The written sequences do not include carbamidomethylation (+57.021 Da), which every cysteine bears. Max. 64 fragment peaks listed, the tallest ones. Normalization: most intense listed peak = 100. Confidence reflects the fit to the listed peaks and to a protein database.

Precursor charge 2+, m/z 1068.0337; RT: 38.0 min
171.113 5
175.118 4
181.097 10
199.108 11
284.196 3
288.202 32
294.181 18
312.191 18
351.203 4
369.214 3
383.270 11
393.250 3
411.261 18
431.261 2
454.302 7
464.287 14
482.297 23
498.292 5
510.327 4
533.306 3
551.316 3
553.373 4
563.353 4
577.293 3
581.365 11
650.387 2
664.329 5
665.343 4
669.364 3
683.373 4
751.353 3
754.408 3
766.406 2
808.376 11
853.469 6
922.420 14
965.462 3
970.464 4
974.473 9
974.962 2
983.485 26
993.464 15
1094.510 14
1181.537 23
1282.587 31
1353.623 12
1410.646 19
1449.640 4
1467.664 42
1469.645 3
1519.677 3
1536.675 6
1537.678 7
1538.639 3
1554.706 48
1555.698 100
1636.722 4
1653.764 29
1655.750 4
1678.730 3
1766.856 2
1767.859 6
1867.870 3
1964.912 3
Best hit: VAPTLVSGGATSTANGSSSSDLR, probability 0.99
PTMs: none
Mass error: +1.2 ppm
Intensity explained: 71%
Cleavages seen: 18 of 22
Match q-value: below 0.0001
Protein match: CAC2 (cac2, A0A8S9A1E3)
Location: 707-729
Order taken from the database: V1-A2, P3-T4, S19-D21
Peak labels:
175.118: y1
288.202: y2
577.293: y5
664.329: y6
751.353: y7
808.376: y8
922.420: y9
993.464: y10
1094.510: y11
1181.537: y12
1282.587: y13
1353.623: y14
1410.646: y15
1467.664: y16
1554.706: y17
1653.764: y18
1766.856: y19
171.113: b2
369.214: b4
482.297: b5
581.365: b6
853.469: b10
1449.640: y16-H2O
1536.675: y17-H2O
1537.678: y17-NH3
1636.722: y18-NH3
974.473: y21-NH3^2+
351.203: b4-H2O
464.287: b5-H2O
563.353: b6-H2O
650.387: b7-H2O
454.302: a5
553.373: a6
181.097: int(PT-H2O)
199.108: int(PT)
294.181: int(PTL-H2O)
312.191: int(PTL)
411.261: int(PTLV)
498.292: int(PTLVS)

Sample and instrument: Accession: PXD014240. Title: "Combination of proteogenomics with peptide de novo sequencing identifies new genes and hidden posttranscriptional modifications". The sample derives from Sordaria macrospora. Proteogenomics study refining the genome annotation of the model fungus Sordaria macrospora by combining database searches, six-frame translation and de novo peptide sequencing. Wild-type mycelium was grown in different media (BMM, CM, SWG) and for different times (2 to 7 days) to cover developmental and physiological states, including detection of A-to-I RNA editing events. Sample conditions: strain: R19027 (wild type); genotype: wild type; genome: PRJNA391581; material: mycelium; time: 7 days; medium: BMM liquid medium; method: trypsin digestion, pH 8. Protease used: trypsin.